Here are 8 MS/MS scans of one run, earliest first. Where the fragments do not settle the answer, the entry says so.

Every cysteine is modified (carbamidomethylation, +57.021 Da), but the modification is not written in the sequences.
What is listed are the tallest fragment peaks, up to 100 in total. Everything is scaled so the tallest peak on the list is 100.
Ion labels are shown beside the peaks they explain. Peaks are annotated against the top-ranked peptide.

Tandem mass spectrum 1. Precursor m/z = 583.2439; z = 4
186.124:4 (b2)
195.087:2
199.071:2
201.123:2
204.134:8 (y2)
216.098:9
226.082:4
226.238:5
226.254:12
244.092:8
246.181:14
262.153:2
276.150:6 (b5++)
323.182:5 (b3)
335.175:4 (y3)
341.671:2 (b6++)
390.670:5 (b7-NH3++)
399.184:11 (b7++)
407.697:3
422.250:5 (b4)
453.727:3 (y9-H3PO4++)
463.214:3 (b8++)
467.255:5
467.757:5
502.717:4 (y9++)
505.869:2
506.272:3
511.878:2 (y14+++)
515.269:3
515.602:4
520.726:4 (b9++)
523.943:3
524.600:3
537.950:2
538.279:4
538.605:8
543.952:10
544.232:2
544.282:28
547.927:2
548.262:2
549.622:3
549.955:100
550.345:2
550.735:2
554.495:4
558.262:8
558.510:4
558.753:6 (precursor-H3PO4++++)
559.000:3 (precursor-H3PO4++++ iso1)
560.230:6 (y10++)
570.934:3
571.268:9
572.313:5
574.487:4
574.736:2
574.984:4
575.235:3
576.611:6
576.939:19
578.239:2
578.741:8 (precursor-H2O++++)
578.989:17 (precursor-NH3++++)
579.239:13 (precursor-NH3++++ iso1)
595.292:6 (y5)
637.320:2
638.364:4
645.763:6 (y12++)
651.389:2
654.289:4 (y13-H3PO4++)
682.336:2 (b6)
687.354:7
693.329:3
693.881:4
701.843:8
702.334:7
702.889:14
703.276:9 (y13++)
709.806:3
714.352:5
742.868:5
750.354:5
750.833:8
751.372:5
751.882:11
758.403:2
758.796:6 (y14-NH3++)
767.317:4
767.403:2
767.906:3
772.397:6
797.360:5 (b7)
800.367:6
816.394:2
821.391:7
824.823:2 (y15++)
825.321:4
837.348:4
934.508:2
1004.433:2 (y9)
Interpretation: KGHVEMDQDGNN(+0.98)GGKS(+79.97)PYMGK
Conf.: 90%
Precursor error: -1.7 ppm; Cleavages seen: 13 of 20; Observed mass: 2328.946 Da

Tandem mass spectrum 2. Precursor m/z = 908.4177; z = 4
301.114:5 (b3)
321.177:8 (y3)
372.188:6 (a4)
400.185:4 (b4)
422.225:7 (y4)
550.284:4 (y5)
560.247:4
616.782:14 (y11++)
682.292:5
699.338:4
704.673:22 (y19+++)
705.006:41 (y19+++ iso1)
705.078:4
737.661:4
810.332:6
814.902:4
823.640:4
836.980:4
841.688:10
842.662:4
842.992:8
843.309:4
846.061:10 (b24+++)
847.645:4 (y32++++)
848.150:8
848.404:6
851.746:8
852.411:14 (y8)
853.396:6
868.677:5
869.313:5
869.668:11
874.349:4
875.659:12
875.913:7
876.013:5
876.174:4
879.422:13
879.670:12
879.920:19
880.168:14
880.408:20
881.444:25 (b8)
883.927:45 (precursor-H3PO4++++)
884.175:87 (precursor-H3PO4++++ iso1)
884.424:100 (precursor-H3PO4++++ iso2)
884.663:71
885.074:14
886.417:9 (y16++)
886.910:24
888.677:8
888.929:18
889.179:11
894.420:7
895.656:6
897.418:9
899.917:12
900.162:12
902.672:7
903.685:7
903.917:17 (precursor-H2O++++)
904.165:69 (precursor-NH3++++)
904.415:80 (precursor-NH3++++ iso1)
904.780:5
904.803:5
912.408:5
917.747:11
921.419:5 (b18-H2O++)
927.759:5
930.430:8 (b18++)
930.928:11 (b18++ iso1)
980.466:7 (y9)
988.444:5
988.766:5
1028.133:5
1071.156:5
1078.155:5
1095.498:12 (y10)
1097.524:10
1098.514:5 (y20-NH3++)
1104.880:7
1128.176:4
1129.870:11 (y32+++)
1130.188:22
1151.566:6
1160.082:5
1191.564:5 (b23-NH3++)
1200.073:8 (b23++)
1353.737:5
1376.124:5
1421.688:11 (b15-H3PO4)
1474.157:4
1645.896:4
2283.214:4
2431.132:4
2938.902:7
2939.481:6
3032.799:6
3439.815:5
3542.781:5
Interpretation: NEGVIRPN(+0.98)GGT(+79.97)AGNTPSRPINSQHDQSTNQTSSK
Conf.: 85%
Other possibilities: NEGVIRPNGGT(+79.97)AGN(+0.98)TPSRPINSQHDQSTNQTSSK, probability 5%
Precursor error: -1.1 ppm; Cleavages seen: 13 of 33; Observed mass: 3629.642 Da

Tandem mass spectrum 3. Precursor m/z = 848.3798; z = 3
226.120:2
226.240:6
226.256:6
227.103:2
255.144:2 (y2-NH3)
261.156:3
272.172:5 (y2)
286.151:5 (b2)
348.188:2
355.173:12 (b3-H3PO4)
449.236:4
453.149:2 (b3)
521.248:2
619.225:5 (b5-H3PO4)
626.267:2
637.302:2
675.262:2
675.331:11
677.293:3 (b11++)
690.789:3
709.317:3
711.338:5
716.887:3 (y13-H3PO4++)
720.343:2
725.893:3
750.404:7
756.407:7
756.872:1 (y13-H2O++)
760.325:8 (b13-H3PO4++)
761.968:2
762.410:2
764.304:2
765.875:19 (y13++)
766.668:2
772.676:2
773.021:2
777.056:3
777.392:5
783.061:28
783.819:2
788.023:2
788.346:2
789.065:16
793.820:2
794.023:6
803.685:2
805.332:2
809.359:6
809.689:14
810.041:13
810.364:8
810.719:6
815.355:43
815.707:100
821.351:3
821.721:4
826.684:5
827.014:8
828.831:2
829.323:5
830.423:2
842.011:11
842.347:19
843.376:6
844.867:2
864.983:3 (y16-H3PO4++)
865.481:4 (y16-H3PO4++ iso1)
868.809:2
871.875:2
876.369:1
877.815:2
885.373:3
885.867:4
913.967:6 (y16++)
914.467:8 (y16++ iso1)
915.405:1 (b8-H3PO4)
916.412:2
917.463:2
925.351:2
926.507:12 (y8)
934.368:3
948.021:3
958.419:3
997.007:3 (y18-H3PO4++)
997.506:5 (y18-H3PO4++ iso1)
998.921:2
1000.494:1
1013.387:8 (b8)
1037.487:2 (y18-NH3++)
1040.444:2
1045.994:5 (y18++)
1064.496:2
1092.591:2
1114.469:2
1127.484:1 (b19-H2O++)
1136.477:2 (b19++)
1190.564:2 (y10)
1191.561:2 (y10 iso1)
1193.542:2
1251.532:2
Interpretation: RES(+79.97)PS(+79.97)PAKPSRPS(+79.97)PSQQTIPR
Conf.: 90%
Precursor error: +1.7 ppm; Cleavages seen: 7 of 20; Observed mass: 2542.118 Da

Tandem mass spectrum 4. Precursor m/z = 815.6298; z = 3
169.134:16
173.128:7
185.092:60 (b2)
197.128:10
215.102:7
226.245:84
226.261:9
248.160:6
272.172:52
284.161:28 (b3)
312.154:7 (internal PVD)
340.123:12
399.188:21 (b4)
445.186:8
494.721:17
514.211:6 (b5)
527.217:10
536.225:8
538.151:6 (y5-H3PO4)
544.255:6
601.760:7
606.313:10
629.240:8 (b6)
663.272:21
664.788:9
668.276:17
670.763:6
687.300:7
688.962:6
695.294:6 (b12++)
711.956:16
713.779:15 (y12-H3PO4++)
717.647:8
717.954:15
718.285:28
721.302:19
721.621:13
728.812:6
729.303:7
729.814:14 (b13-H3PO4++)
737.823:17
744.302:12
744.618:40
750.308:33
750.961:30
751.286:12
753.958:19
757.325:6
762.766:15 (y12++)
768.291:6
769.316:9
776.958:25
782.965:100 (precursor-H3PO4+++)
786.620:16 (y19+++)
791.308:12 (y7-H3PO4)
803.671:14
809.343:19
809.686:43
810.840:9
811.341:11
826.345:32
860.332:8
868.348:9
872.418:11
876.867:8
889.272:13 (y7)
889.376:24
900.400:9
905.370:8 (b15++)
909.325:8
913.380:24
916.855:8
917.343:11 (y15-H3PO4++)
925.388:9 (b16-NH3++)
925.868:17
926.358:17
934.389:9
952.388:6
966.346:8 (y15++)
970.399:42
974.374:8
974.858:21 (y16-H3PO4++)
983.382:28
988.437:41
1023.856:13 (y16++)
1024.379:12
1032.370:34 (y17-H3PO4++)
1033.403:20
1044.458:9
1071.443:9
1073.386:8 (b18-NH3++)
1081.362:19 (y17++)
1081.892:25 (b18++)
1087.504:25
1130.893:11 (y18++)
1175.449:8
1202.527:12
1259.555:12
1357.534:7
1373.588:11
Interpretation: SPVDDDYEPNRTS(+79.97)PRGS(+79.97)ES(+79.97)P
Conf.: 95%
Precursor error: +2.8 ppm; Cleavages seen: 11 of 19; Observed mass: 2443.868 Da

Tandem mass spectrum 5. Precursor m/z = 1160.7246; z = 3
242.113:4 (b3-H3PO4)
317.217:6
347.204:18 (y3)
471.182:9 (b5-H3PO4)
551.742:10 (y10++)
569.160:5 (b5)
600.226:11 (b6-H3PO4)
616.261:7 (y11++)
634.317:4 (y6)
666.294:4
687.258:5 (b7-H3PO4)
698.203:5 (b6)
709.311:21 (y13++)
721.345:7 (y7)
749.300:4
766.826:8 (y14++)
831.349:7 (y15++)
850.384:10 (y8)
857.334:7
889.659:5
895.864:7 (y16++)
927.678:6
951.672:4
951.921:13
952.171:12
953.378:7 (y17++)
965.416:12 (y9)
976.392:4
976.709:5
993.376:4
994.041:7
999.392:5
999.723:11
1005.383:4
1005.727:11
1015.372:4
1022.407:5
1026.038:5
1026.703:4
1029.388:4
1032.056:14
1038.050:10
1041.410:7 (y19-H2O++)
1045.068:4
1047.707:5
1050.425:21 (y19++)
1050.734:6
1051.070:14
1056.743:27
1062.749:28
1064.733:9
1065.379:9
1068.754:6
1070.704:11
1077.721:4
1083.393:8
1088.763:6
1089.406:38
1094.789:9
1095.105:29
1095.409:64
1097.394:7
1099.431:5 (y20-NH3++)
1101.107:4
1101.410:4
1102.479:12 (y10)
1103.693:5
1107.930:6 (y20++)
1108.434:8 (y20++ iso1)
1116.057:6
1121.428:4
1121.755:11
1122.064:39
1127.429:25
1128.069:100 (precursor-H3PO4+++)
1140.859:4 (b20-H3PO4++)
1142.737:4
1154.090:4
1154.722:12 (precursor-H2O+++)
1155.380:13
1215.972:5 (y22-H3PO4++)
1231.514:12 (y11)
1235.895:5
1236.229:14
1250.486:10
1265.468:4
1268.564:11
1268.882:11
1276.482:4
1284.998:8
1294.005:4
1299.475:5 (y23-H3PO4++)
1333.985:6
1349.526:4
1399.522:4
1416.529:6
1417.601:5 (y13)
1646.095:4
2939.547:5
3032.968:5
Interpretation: TAS(+79.97)NDESS(+79.97)S(+79.97)FDGHDEEDSVEHDESTADTAR
Conf.: 55%
Other possibilities: T(+79.97)ASNDESS(+79.97)S(+79.97)FDGHDEEDSVEHDESTADTAR, probability 40%
Positional isomers that this scan does not fully resolve.
Observed mass: 3479.152 Da

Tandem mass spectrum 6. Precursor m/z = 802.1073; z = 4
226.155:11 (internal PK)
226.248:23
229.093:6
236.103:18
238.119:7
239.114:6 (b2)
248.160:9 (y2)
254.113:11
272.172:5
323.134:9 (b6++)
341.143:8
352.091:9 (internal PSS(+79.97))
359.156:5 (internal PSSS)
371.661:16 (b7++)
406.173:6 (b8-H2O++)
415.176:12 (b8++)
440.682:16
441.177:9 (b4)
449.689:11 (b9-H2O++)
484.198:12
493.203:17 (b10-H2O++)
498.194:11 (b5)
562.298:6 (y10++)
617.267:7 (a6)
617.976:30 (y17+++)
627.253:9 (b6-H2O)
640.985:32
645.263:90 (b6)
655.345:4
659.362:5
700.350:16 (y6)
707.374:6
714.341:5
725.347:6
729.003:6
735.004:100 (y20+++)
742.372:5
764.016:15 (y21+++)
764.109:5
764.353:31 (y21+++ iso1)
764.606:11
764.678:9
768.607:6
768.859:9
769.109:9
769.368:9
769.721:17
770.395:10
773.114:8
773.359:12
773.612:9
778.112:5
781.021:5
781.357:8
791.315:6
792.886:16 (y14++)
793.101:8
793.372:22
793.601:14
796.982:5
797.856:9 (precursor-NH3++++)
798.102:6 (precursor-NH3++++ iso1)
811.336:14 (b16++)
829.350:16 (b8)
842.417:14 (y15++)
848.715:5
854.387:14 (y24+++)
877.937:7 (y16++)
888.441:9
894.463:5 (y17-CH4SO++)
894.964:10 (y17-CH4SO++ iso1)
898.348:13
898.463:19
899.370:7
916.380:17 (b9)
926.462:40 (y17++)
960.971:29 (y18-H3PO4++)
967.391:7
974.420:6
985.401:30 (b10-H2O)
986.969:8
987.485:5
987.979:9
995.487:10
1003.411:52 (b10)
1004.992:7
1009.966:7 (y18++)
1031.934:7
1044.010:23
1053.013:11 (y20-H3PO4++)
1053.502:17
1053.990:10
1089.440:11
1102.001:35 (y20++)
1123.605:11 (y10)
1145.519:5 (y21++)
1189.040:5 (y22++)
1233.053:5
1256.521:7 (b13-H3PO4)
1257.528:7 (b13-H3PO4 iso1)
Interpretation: HTSN(+0.98)GFPSSSPSS(+79.97)PAVM(+15.99)EGQPKPTPPEETK
Conf.: 90%
Precursor error: +1.3 ppm; Cleavages seen: 16 of 29; Observed mass: 3204.400 Da

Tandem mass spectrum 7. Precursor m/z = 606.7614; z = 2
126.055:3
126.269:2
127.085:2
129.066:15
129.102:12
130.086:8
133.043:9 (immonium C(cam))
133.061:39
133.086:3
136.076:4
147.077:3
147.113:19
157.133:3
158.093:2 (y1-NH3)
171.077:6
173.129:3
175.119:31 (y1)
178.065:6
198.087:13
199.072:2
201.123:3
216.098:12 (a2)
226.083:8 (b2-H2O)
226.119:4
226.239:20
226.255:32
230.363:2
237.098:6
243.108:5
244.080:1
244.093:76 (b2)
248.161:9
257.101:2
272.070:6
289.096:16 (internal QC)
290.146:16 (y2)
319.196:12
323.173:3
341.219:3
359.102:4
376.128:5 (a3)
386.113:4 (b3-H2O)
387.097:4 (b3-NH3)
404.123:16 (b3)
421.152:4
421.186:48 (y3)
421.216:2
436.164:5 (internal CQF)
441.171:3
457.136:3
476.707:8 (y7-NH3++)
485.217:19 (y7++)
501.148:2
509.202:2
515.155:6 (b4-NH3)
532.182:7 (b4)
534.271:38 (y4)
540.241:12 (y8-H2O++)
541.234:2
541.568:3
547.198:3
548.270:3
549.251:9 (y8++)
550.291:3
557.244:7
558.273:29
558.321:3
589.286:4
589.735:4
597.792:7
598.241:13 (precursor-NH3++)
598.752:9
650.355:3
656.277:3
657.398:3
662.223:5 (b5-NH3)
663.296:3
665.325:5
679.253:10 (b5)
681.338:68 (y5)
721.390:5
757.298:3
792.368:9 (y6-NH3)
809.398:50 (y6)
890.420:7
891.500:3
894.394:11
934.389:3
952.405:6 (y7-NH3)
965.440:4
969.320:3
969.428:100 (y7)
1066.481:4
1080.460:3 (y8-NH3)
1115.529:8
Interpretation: N(+0.98)QCQFIMDR
Conf.: 98%
Precursor error: +1.6 ppm; Cleavages seen: 8 of 8; Observed mass: 1211.508 Da

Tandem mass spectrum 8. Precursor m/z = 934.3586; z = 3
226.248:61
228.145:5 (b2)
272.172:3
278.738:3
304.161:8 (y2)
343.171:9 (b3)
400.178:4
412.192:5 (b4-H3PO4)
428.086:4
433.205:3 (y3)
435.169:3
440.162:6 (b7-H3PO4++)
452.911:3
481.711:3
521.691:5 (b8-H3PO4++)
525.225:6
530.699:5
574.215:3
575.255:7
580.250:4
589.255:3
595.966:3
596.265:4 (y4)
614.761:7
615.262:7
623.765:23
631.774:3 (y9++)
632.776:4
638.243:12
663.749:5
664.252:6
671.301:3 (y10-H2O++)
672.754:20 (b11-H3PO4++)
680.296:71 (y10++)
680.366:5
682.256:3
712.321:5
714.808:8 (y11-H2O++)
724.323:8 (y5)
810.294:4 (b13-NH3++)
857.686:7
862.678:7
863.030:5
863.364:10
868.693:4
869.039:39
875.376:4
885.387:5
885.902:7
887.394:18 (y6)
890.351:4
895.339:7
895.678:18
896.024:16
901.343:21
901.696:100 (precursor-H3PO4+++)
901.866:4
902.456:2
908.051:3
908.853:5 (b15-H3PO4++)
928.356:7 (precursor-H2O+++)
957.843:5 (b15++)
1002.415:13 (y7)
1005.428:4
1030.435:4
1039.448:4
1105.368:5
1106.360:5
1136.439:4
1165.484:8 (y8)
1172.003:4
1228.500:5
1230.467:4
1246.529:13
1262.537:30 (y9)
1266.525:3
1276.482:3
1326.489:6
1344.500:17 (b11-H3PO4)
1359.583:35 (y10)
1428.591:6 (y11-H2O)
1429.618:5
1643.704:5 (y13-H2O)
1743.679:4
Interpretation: RAN(+0.98)S(+79.97)Y(+79.97)HSYSQSPPYDYQYEER
Conf.: 90%
Precursor error: +2.1 ppm; Cleavages seen: 11 of 20; Observed mass: 2800.054 Da

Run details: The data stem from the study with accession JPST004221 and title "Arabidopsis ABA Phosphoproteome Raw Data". The biological material was derived from Arabidopsis thaliana. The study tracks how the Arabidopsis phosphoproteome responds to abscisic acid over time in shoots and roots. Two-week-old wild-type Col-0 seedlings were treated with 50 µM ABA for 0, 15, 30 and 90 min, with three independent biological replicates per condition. Sample details: strain: Col-0; genotype: wild type; material: root; treatment: abscisic acid (ABA); dose: 50 µM; time: 0 min; extract: phosphopeptide enrichment (HAMMOC). The proteins were cleaved with trypsin. Mass spectrometer Q Exactive, fragmentation HCD.